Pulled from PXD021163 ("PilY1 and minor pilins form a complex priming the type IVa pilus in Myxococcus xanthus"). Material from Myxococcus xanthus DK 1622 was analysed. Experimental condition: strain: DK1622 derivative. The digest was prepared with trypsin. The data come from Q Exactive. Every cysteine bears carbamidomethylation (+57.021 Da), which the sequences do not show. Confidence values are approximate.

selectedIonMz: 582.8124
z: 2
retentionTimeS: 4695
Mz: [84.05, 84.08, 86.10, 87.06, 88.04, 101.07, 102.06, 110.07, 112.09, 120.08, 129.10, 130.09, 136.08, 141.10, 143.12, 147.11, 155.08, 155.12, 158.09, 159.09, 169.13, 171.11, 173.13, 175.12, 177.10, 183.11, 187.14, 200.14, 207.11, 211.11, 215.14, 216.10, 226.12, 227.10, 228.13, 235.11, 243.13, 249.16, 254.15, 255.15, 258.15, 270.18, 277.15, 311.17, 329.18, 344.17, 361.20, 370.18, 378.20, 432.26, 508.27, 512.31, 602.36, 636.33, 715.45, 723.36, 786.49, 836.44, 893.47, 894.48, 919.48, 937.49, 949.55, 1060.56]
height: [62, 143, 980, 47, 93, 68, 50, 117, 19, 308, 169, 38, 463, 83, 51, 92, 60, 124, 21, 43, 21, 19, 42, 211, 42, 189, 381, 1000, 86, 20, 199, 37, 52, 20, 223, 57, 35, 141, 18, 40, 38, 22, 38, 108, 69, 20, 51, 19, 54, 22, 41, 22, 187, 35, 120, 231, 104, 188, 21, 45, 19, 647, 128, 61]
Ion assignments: y1 (175.12); y2 (361.20); y3 (508.27); y4 (636.33); y5 (723.36); y6 (836.44); y7 (937.49); b2 (228.13); b3 (329.18); y1-NH3 (158.09); y2-NH3 (344.17); y7-H2O (919.48); b2-NH3 (211.11); b3-H2O (311.17); a1 (87.06); a2 (200.14); internal IT-CO (187.14); internal IT (215.14); internal SQ (216.10); Imm-Q-NH3 (84.05); Imm-L/I (86.10); Imm-Q (101.07); Imm-R-NH3 (112.09); Imm-F (120.08); Imm-W (159.09)
Interpretation: NITLSQFWR, 0.99
Molecular formula: C54H81N15O14; Theoretical neutral mass: 1163.6087 Da; Error: +1.3 ppm; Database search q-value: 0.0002; Protein match: Peptidase, M16 (Pitrilysin) family (MXAN_0791, Q1DE69); Precursor neutral mass: 1163.610 Da; Order not fixed by the main ion series: N1-I2